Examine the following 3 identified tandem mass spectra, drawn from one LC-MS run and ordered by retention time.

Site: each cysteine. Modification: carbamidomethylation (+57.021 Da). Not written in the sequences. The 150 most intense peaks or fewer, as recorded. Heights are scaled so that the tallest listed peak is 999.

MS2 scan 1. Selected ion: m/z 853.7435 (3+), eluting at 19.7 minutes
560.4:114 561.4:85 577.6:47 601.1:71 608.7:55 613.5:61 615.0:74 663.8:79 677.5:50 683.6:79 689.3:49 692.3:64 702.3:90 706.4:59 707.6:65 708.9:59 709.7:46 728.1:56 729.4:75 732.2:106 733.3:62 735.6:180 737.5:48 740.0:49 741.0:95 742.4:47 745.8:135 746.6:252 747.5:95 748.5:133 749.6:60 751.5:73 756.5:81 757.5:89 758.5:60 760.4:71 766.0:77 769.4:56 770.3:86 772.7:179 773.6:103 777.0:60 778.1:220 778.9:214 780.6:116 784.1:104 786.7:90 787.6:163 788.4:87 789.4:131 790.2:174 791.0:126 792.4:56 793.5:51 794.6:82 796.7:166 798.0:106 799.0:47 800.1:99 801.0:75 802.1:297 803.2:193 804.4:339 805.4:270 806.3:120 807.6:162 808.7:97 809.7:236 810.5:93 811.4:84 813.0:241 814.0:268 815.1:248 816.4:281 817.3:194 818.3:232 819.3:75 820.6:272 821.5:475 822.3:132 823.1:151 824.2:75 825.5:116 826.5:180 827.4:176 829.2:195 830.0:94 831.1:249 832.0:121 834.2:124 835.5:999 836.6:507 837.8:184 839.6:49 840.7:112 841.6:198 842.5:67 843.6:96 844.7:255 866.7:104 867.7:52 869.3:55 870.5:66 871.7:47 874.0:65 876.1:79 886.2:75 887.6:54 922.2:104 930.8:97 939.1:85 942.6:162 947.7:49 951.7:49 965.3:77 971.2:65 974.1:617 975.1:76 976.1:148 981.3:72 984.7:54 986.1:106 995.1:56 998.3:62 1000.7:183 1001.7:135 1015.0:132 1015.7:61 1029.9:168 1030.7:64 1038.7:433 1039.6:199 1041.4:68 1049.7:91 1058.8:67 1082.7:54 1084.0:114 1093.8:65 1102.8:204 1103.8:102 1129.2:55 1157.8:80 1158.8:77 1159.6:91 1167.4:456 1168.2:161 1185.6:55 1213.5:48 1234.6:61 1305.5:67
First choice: LIEKESQESLRSPEEEDQEAGR
Assignment confidence: 99%
Modified residues: none | Mass error: -0.4 ppm
Assigned peaks:
m/z 560.4: y(5)
m/z 613.5: b(5)
m/z 802.1: y(14) 2+
m/z 804.4: y(7)
m/z 814.0: b(14) 2+
m/z 866.7: y(15) 2+
m/z 974.1: y(17) 2+
m/z 1000.7: b(17) 2+
m/z 1038.7: y(18) 2+
m/z 1102.8: y(19) 2+
m/z 1159.6: y(10)
m/z 1167.4: y(20) 2+

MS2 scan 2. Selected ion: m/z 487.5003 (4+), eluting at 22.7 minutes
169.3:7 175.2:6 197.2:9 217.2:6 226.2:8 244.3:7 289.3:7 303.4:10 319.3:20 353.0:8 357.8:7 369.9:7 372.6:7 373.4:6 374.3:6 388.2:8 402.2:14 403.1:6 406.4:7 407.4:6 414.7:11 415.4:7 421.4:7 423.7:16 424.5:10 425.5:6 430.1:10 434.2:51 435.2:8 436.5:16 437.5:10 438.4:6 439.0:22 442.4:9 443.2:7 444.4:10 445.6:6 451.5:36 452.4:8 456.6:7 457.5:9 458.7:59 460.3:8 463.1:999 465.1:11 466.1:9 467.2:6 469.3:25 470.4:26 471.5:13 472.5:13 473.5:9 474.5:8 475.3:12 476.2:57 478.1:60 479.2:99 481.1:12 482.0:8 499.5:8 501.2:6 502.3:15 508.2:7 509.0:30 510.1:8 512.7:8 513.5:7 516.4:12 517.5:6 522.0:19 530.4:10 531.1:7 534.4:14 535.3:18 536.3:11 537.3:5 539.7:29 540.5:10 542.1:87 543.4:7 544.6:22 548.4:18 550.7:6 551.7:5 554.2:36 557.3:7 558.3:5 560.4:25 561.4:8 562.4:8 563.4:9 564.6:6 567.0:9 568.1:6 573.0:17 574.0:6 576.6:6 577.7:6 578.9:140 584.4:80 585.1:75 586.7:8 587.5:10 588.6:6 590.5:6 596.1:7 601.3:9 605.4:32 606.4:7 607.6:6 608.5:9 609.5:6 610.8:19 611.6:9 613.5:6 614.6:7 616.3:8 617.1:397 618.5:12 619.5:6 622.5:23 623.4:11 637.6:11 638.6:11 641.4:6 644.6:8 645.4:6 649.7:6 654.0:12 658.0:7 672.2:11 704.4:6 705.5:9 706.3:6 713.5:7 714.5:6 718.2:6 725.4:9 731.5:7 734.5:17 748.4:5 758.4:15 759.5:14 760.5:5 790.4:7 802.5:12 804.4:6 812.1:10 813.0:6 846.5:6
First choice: VPQSTKAEMEAAVAACKR
Assignment confidence: 99%
Modified residues: only the fixed ones | Mass error: +0.4 ppm
Assigned peaks:
m/z 463.1: y(3)
m/z 479.2: y(13) 3+ or y(9)-H2O 2+
m/z 542.1: y(15) 3+ or b(10)-H2O 2+
m/z 584.4: y(16) 3+
m/z 605.4: y(5)
m/z 606.4: y(5) 13C
m/z 617.1: y(17) 3+
m/z 622.5: b(12) 2+

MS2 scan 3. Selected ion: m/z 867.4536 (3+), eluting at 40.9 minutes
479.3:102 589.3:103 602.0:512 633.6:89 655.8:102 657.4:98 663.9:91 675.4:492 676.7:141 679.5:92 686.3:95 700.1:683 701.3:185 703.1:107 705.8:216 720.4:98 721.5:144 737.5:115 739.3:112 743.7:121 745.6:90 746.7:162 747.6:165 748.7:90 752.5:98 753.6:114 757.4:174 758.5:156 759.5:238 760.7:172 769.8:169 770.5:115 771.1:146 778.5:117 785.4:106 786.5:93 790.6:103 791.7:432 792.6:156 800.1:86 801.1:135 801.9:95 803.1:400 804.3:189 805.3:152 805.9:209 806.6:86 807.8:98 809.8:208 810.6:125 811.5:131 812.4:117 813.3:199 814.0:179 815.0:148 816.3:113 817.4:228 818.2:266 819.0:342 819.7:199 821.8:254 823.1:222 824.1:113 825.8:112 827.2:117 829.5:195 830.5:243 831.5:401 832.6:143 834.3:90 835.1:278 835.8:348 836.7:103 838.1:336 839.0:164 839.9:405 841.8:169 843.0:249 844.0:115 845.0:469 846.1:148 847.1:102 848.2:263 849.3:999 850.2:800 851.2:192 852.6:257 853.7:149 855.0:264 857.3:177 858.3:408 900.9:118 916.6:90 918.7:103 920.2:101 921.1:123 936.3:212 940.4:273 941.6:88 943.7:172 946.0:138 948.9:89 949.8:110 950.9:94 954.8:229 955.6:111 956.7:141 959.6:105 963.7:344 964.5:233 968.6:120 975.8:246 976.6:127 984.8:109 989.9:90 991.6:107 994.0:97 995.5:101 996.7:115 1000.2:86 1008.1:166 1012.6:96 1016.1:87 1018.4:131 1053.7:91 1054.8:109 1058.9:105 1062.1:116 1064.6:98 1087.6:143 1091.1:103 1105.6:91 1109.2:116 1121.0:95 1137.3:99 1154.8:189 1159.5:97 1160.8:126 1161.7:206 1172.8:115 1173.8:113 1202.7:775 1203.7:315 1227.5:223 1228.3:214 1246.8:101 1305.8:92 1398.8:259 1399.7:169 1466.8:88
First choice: LDRLTSTATKDPEGFVGHPVNAFK
Assignment confidence: 90%
Modified residues: none | Mass error: -0.2 ppm
Assigned peaks:
m/z 479.3: y(4)
m/z 602.0: b(11) 2+
m/z 675.4: y(6)
m/z 686.3: b(6)
m/z 700.1: y(13) 2+
m/z 743.7: b(14) 2+
m/z 757.4: y(14) 2+
m/z 791.7: y(22) 3+
m/z 819.0: b(23) 3+
m/z 858.3: b(8)
m/z 959.6: b(9)
m/z 963.7: b(18) 2+
m/z 968.6: y(9)
m/z 1087.6: b(10)
m/z 1172.8: y(11)
m/z 1202.7: b(11)
m/z 1203.7: b(11) 13C
m/z 1398.8: y(13)
m/z 1399.7: y(13) 13C

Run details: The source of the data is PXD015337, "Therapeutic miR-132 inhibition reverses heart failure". The sample material stems from Rattus norvegicus. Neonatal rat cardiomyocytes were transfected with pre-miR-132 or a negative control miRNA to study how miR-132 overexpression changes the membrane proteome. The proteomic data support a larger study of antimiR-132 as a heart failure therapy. Sample conditions: material: neonatal rat cardiomyocytes, membrane protein fraction. The sample was digested using trypsin. The spectra were recorded on Orbitrap Fusion Lumos. Expect fragment mass errors of up to 0.5 m/z.